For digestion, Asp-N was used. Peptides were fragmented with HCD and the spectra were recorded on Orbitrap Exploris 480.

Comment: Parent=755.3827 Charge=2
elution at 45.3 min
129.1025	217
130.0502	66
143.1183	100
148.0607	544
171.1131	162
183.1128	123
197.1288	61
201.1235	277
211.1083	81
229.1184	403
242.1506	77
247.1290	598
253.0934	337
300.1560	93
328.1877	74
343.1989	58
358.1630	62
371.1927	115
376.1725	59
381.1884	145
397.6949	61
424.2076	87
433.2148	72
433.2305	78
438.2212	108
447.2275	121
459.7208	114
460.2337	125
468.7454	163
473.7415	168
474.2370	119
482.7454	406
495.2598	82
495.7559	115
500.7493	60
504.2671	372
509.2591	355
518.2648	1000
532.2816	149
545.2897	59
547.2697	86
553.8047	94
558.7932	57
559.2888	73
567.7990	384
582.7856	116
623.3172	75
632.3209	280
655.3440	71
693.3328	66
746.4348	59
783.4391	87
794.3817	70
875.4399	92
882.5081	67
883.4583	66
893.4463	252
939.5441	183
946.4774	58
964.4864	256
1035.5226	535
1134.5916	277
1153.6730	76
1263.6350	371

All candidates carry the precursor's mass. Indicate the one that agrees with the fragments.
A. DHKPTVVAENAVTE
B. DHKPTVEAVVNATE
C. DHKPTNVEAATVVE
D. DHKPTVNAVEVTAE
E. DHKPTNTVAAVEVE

E
Matched fragment ions of the b and y series: 3 for A, 4 for B, 8 for C, 3 for D and 18 for E.

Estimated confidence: 0.99
Assigned peaks: 518.26 -> b10++ | 247.13 -> y2 | 148.06 -> y1 | 1035.52 -> b10 | 482.75 -> b9++ | 229.12 -> y2-H2O | 567.80 -> b11++ | 1263.64 -> b12 | 509.26 -> b10-H2O++ | 253.09 -> b2 | 632.32 -> b12++ | 201.12 -> internal TV | 1134.59 -> b11 | 964.49 -> b9 | 893.45 -> b8 | 473.74 -> b9-H2O++ | 171.11 -> internal VA | 381.19 -> b3 | 460.23 -> b4-H2O | 183.11 -> internal TV-H2O | 447.23 -> b8++ | 474.24 -> b9-NH3++ | 371.19 -> internal AAVE | 438.22 -> b8-H2O++ | 143.12 -> internal VA-CO | 300.16 -> internal AVE | 875.44 -> b8-H2O | 242.15 -> internal VAA | 623.32 -> b12-H2O++ | 328.19 -> internal VEV | 559.29 -> b11-NH3++ | 794.38 -> b7 | 693.33 -> b6 | 130.05 -> y1-H2O | 358.16 -> y3-H2O | 397.69 -> b7++ | 376.17 -> y3 | 946.48 -> b9-H2O | 343.20 -> internal TVAA | 558.79 -> b11-H2O++